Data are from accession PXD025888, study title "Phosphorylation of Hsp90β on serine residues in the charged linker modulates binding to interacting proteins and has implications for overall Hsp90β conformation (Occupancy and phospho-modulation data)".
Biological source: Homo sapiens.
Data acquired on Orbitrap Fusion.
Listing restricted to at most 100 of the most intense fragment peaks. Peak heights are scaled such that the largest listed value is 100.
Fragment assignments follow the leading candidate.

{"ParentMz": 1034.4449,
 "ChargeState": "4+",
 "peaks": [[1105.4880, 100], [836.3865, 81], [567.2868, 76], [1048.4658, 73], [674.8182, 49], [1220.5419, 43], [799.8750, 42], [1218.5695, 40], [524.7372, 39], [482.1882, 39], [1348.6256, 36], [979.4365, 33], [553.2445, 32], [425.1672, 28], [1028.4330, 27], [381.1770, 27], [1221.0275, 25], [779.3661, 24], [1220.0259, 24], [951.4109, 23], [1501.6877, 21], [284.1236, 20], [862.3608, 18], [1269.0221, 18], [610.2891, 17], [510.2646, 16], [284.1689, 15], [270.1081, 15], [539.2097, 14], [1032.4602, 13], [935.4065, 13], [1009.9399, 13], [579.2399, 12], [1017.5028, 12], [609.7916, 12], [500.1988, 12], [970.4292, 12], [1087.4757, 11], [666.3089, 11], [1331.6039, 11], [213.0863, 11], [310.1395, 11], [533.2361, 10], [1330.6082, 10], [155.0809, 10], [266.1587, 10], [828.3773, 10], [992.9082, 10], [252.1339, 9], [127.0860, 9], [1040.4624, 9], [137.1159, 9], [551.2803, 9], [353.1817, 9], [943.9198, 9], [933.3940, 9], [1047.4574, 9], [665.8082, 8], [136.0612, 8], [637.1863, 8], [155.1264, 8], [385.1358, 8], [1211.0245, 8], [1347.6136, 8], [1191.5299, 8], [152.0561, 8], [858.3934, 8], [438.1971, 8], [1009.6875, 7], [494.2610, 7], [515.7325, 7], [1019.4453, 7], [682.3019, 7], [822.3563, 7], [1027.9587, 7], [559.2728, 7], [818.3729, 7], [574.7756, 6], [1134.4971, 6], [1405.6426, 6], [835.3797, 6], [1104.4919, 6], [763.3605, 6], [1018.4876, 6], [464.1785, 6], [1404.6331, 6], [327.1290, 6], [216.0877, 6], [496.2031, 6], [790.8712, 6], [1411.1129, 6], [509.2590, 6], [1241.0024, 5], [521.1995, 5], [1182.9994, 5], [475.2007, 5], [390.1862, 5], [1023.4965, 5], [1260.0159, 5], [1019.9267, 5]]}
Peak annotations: y1 +K(+8) (155.1264), y2 +E (284.1689), y4 +PE (510.2646), y5 +G (567.2868), y7 +PD (779.3661), y7++ (390.1862), y8 +G (836.3865), y9 +D (951.4109), y10 +P (1048.4658), y10++ (524.7372), y11 +G (1105.4880), y11++ (553.2445), y12 +L (1218.5695), y12++ (609.7916), y13 +E (1347.6136), y14 +G (1404.6331), y15 +P (1501.6877), y16++ +P (799.8750), y17++ +G (828.3773), y21++ (1040.4624), b2 +K(+8)E (266.1587), b10 (1017.5028), b10++ (509.2590), b11++ +M (574.7756), b12++ +A (610.2891), b13 +E (1348.6256), b13++ (674.8182), b19++ (992.9082), b20++ +A (1028.4330), b23++ +PPD (1182.9994), b25++ +DG (1269.0221), y1-H2O (137.1159), y7-H2O++ (381.1770), y8-H2O (818.3729), y9-H2O (933.3940), y10-H2O++ (515.7325), y11-H2O (1087.4757), y16-H2O++ (790.8712), b13-H2O (1330.6082), b13-NH3 (1331.6039), b13-H2O++ (665.8082), b13-NH3++ (666.3089), b16-H2O++ (862.3608), b19-H3PO4++ (943.9198), b20-H3PO4++ (979.4365), b21-H3PO4++ (1027.9587), b24-H3PO4++ (1191.5299), b25-H3PO4++ (1220.0259), b25-H2O++ (1260.0159), p-H3PO4++++ (1009.9399), internal GP-CO (127.0860), internal GP (155.0809), internal PD (213.0863), internal GPP (252.1339), internal DGP (270.1081), internal DAP (284.1236), internal PPD (310.1395), internal GPDG (327.1290), internal PDDG (385.1358), internal PPDD (425.1672), internal PPDDG (482.1882), internal PPGEL (494.2610), internal PDGPE (496.2031), internal PDGPDG (539.2097), internal PPGELG (551.2803), internal PPDDGP (579.2399), internal PS(ph)EAGD (637.1863), b25-H3PO4++ 13C (1220.5419), b25-H3PO4++ 13C2 (1221.0275), y14 13C (1405.6426)
First choice: K(+8)EELR(+10)GGGGDMAEPS(ph)EAGDAPPDDGPPGELGPDGPDGPEEK(+8)
Confidence: very strong
Molecular formula: C148[13C]18H255N38[15N]8O72PS
Calculated mass: 4133.7531 Da
Intensity explained: 86%
Bonds covered: 23 of 40
From protein: U1 small nuclear ribonucleoprotein 70 kDa (SNRNP70, P08621)
Residues: 306-346
Residues the ladder does not order: K1-E2, E3-D10, P14-D19, P21-D23, P35-D36, P38-E39